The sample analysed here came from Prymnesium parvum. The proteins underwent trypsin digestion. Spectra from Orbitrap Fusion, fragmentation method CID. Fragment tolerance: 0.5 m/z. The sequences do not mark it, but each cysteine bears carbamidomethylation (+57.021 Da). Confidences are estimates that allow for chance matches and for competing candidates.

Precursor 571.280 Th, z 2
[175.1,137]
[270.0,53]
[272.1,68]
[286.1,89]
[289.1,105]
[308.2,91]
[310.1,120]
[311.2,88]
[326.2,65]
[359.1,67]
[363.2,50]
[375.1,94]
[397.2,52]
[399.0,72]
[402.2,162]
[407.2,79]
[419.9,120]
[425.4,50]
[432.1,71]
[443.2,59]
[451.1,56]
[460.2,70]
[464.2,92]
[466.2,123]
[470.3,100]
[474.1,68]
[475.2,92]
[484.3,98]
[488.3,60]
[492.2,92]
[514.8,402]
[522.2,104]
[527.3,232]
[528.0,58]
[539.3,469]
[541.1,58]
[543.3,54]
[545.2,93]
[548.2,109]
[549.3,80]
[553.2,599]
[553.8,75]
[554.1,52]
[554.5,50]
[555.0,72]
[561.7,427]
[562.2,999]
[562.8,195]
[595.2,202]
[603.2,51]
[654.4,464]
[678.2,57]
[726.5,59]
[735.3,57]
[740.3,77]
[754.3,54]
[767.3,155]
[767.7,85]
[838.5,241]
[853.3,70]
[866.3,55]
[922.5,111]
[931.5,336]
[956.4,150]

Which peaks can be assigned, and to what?
289.1 [y_2 +NR]; 402.2 [y_3 +L]; 539.3 [y_4 +H]; 654.4 [y_5 +D]; 767.3 [y_6 +L]; 838.5 [y_7 +A]; 419.9 [y_7++]; 375.1 [b_4]; 488.3 [b_5 +L]; 603.2 [b_6 +D]; 740.3 [b_7 +H]; 853.3 [b_8 +L]; 272.1 [y_2-NH3]; 522.2 [y_4-NH3]; 286.1 [b_3-H2O]; 470.3 [b_5-H2O]; 460.2 [a_5]; 175.1 [b_2 or y_1]; 475.2 [y_8-H2O++ or b_9-H2O++]; 484.3 [y_8++ or b_9++]; 562.2 [prec-H2O++]

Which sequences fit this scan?
#1 SSEALDHLNR	0.99

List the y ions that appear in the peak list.
y2, y3, y4, y5, y6 and y7.

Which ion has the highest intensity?
You are looking at prec-H2O++ at m/z 562.2, which corresponds to the whole peptide after loss of water.